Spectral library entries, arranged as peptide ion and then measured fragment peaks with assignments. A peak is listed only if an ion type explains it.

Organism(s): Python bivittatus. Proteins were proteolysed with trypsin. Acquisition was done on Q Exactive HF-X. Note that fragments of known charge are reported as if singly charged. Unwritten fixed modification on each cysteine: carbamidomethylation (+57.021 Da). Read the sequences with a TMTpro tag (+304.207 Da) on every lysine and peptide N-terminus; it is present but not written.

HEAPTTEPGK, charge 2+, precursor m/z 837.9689
1674.930 = 100 [precursor]
1233.665 = 9 [y9]
1224.620 = 2 [b9]
1215.657 = 2 [y9-H2O]
1104.622 = 16 [y8]
1070.544 = 26 [b7]
1052.533 = 5 [b7-H2O]
1042.549 = 5 [a7]
1033.585 = 41 [y7]
1015.575 = 3 [y7-H2O]
941.501 = 3 [b6]
936.532 = 3 [y6]
923.490 = 4 [b6-H2O]
840.453 = 4 [b5]
835.484 = 6 [y5]
822.443 = 2 [b5-H2O]
739.406 = 2 [b4]
734.437 = 6 [y4]
716.426 = 4 [y4-H2O]
642.353 = 45 [b3]
614.358 = 7 [a3]
605.394 = 69 [y3]
571.316 = 37 [b2]
543.321 = 5 [a2]
508.341 = 3 [y2]
451.320 = 7 [y1]
442.273 = 25 [b1]
414.278 = 11 [a1]
305.214 = 7 [whole tag]
ID confidence: 0.99

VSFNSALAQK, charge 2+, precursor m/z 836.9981
1672.991 = 100 [precursor]
1269.713 = 16 [y9]
1222.676 = 12 [b9]
1182.679 = 5 [y8]
1094.619 = 19 [b8]
1035.613 = 6 [y7]
1023.581 = 24 [b7]
995.589 = 3 [a7]
921.569 = 9 [y6]
910.497 = 24 [b6]
892.485 = 5 [b6-H2O]
882.501 = 5 [a6]
839.460 = 14 [b5]
834.538 = 8 [y5]
827.996 = 3 [precursor-H2O++]
821.448 = 2 [b5-H2O]
811.462 = 2 [a5]
763.501 = 14 [y4]
752.427 = 12 [b4]
724.434 = 2 [a4]
650.416 = 30 [y3]
638.384 = 7 [b3]
620.374 = 3 [b3-H2O]
610.388 = 4 [a3]
579.379 = 19 [y2]
562.352 = 6 [y2-NH3]
491.315 = 13 [b2]
451.320 = 36 [y1]
404.283 = 37 [b1]
376.288 = 18 [a1]
305.215 = 26 [whole tag]
120.081 = 4 [Imm-F]
ID confidence: 0.99